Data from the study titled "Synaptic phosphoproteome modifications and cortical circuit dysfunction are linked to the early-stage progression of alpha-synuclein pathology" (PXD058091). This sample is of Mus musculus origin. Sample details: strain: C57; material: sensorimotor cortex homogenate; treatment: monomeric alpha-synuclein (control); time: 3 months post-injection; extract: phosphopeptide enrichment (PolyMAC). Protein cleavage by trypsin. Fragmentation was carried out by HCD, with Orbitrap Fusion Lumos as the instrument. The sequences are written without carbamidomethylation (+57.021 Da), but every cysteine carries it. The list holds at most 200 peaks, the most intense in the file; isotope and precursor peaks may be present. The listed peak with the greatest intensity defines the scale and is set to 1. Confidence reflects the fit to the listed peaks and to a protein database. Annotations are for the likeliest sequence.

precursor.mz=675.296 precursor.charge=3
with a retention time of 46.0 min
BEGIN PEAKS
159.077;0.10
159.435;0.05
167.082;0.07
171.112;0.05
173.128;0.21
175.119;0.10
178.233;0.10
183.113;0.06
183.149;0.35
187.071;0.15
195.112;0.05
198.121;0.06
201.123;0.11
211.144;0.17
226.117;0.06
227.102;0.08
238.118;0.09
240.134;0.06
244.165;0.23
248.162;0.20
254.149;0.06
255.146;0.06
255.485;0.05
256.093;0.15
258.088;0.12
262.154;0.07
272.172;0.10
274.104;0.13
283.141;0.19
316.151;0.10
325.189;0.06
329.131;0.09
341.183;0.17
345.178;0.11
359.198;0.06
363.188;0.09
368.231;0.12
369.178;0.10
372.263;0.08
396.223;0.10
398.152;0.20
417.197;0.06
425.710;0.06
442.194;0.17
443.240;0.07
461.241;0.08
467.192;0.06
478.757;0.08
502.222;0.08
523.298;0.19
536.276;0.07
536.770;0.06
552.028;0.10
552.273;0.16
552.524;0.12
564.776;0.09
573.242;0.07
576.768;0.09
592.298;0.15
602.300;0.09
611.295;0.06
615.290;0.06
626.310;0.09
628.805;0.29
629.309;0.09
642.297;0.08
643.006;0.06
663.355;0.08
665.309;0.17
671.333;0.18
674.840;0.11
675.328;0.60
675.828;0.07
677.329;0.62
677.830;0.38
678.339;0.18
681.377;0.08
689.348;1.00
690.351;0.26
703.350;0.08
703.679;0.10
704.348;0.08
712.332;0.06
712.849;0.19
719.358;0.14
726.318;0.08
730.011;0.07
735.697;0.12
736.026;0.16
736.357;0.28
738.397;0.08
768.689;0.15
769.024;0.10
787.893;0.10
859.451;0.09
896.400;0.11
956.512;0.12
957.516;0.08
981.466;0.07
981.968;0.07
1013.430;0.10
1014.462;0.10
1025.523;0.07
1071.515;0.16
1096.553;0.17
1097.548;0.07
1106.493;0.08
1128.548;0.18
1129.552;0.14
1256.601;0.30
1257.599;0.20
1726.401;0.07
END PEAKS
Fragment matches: 248.162 y2, 363.188 y3, 592.298 y5, 689.348 y6, 345.178 y6²⁺, 859.451 y8, 956.512 y9, 478.757 y9²⁺, 726.318 y13²⁺, 187.071 b2, 274.104 b3, 502.222 b5, 671.333 y6-H2O, 1025.523 y10-H3PO4, 1106.493 y10-NH3, 1096.553 y11-H3PO4, 1256.601 y12-H3PO4, 628.805 y12-H3PO4²⁺, 677.329 y13-H3PO4²⁺, 712.849 y14-H3PO4²⁺, 256.093 b3-H2O, 369.178 b4-H2O, 159.077 a2, 316.151 DSL internal, 329.131 APC internal, 442.194 PTQD internal, 629.309 y12-H3PO4²⁺ iso1, 677.830 y13-H3PO4²⁺ iso1, 690.351 y6 iso1, 957.516 y9 iso1, 1097.548 y11-H3PO4 iso1, 1257.599 y12-H3PO4 iso1
Top candidate: ADSLDAPCAS[Phospho]PGLPTQDTK
Match confidence: confident
Modifications: phosphorylation on S10; Calculated monoisotopic mass: 2022.8606 Da; Matched intensity: 40%; Cleavages seen: 10 of 18; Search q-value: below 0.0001; Precursor neutral mass: 2022.866 Da